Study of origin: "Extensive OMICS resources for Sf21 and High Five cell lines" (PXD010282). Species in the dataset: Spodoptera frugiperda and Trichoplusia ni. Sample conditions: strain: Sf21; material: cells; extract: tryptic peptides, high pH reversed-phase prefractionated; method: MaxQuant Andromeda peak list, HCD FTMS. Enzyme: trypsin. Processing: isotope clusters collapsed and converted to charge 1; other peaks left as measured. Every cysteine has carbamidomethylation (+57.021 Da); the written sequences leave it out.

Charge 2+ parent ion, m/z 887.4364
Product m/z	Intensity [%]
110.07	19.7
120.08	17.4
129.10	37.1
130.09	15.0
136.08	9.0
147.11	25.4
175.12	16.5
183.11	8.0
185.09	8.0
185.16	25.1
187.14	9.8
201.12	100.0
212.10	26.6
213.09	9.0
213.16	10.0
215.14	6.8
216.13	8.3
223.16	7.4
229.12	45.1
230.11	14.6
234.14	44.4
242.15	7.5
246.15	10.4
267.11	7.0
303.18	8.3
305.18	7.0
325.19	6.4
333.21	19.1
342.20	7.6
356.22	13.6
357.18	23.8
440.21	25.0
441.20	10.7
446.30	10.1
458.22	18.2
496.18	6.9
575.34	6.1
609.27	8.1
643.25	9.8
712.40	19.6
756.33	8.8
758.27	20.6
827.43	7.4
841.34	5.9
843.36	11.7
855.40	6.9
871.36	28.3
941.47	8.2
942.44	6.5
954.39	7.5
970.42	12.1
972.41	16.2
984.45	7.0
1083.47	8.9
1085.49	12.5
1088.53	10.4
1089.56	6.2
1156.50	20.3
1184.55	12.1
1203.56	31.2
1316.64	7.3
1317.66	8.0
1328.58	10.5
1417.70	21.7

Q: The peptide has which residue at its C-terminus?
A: K, that is, lysine.

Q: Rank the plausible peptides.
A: DLQTLDFNDHEIVSK
Confidence in the match: confident, 99%

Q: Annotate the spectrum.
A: {"110.07": "Imm-H", "120.08": "Imm-F", "129.10": "y1-H2O", "130.09": "y1-NH3", "147.11": "y1", "185.16": "int. IV-CO", "187.14": "int. TL-CO", "201.12": "a2", "212.10": "int. QT-H2O", "213.16": "int. IV", "215.14": "int. TL", "216.13": "y2-H2O", "229.12": "b2", "230.11": "int. QT", "234.14": "y2", "242.15": "int. LQ", "267.11": "int. HE", "333.21": "y3", "342.20": "int. EIV", "357.18": "b3", "440.21": "b4-H2O", "446.30": "y4", "458.22": "b4", "496.18": "int. NDHE", "575.34": "y5", "712.40": "y6", "827.43": "y7", "941.47": "y8", "1088.53": "y9", "1203.56": "y10", "1316.64": "y11", "1317.66": "y11 M+1", "1328.58": "b11", "1417.70": "y12"}

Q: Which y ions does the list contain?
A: y1, y2, y3, y4, y5, y6, y7, y8, y9, y10, y11 and y12.

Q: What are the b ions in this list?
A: b2, b3, b4 and b11.